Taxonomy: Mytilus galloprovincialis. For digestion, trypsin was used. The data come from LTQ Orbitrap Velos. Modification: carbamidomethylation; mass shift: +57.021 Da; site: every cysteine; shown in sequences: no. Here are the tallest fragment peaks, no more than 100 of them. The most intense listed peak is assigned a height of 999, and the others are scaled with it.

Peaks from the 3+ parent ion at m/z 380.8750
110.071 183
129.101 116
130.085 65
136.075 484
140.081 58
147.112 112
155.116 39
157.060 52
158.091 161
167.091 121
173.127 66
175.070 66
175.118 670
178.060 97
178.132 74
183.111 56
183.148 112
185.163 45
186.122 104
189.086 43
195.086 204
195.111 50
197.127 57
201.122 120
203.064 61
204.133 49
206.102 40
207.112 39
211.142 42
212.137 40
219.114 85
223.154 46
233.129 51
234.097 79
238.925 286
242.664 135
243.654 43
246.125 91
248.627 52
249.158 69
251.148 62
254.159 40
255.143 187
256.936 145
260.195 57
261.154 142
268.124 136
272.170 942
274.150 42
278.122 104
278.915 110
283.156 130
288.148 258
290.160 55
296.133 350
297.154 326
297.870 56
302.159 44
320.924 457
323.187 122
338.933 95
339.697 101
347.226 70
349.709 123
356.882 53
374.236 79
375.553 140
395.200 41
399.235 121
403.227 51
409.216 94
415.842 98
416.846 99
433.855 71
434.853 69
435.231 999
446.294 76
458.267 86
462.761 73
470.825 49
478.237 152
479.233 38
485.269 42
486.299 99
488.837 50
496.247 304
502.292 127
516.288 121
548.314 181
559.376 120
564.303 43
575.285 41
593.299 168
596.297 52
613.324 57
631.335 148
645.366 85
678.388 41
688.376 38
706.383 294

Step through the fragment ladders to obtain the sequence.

Precursor m/z 380.8750 at 3+ works out to 1139.603 Da neutral mass.

Start at 19.018 (water plus a proton) and follow the y series from the C-terminus:
y1 175.118: +156.100 = R
y2 272.170: +97.052 = P
y3 435.231: +163.061 = Y
y4 548.314: +113.083 = L/I
y5 645.366: +97.052 = P
Final y -> MH+: 495.24 = an open gap

The b series goes from the N-terminus, and its starting value is a proton (1.007):
b(n) 296.133: +295.126 = an open gap
b(n) 409.216: +113.083 = L/I
b(n) 496.247: +87.031 = S
b(n) 593.299: +97.052 = P
b(n) 706.383: +113.084 = L/I
Final b -> MH+ less water: 416.22 = an open gap

Together the steps give <gap 295.126>LSPLYPR, with each open stretch written as its mass. I and L are not distinguished.

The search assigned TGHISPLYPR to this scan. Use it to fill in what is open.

TGH weighs 295.128, for the gap of 295.126.
Its calculated mass is 1139.609 Da, and the precursor gives 1139.603.

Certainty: firm, 99%
Labelled peaks: 110.07 is Imm-H, 136.08 is Imm-Y, 158.09 is y1-NH3, 167.09 is int. GH-CO, 173.13 is int. IS-CO, 175.12 is y1, 183.11 is int. IS-H2O, 183.15 is int. PL-CO, 195.09 is int. GH, 201.12 is int. IS, 211.14 is int. PL, 223.15 is int. HI-CO, 248.63 is b5(2+), 251.15 is int. HI, 254.16 is y2-H2O, 255.14 is y2-NH3, 272.17 is y2, 278.12 is b3-H2O, 288.15 is b6-H2O(2+), 296.13 is b3, 297.15 is b6(2+), 323.19 is y5(2+), 395.20 is int. GHIS, 409.22 is b4, 435.23 is y3, 478.24 is b5-H2O, 496.25 is b5, 548.31 is y4, 575.29 is b6-H2O, 593.30 is b6, 645.37 is y5, 678.39 is a7, 688.38 is b7-H2O, 706.38 is b7